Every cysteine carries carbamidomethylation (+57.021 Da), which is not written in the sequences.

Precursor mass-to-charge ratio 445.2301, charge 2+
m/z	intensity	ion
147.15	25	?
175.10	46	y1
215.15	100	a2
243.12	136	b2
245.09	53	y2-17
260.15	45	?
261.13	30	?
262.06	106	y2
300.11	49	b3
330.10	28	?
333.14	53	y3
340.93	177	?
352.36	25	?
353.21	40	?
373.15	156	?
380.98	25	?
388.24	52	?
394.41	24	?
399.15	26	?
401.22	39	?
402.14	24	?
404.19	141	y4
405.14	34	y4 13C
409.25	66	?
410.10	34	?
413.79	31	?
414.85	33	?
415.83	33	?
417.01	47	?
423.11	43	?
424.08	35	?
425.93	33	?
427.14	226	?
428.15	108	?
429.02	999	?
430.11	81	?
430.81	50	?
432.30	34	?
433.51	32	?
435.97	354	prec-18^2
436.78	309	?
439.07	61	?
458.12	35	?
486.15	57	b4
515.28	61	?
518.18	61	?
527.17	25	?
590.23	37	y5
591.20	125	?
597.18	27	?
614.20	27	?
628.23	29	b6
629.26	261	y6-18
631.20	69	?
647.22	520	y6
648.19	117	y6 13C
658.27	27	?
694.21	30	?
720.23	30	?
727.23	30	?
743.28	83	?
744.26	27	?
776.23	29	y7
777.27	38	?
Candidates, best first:
1. LEGWAASR: 0.99
Formula: C39H60N12O12 | Precursor error: +0.3 ppm | Intensity explained: 37% | From protein: Zinc/cadmium/lead-transporting P-type ATPase (zntA, P37617)

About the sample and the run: Sample organism: Escherichia coli. Sample conditions: method: C18 nanoLC, Orbitrap Fusion Lumos, positive mode, DDA CID. Peptides were produced with trypsin as the protease. Fragmentation method: CID. Low-resolution MS/MS; allow 0.5 m/z on fragment masses.